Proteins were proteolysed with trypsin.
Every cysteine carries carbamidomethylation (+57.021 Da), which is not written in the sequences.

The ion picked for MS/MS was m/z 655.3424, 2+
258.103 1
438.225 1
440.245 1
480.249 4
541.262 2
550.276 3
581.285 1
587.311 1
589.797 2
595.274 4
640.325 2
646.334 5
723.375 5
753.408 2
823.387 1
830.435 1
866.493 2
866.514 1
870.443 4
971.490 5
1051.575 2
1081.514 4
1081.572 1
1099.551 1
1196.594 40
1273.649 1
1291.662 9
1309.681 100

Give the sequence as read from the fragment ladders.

Taking the precursor at m/z 655.3424 with its charge of 2+, we get a neutral mass of 1308.670 Da.

We read the y series from the C-terminus, starting from water plus a proton (19.018):
y ion 480.249: +461.231 = an open gap
y ion 595.274: +115.025 = D
y ion 723.375: +128.101 = K
y ion 870.443: +147.068 = F
y ion 971.490: +101.047 = T
y ion 1099.551: +128.061 = Q
y ion 1196.594: +97.043 = P
From the last y ion to the intact peptide (MH+): 113.08 = L/I

Reading from the N-terminal end, the b series starts at a proton (1.007):
b ion 440.245: +439.238 = an open gap
b ion 587.311: +147.066 = F
b ion 830.435: +243.124 = a gap that fits D + K, or R + S (order open)
Gap between the last b ion and the whole peptide (MH+, less water): 461.23 = an open gap

Partial sequence: LPQTFKD[461.231]. Any L could be I.

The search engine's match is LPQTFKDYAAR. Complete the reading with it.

461.231 Da is YAAR, whose residues add up to 461.239.
Its calculated mass is 1308.683 Da, and the precursor gives 1308.670.

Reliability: 0.99
Fragment ions: b4 at 440.245; y4 at 480.249; y9-H2O^2 at 541.262; y9^2 at 550.276; b5 at 587.311; y10-H2O^2 at 589.797; y5 at 595.274; precursor-H2O^2 at 646.334; y6 at 723.375; b7 at 830.435; y7 at 870.443; y8 at 971.490; y9-H2O at 1081.514; y9 at 1099.551; y10 at 1196.594; precursor at 1309.681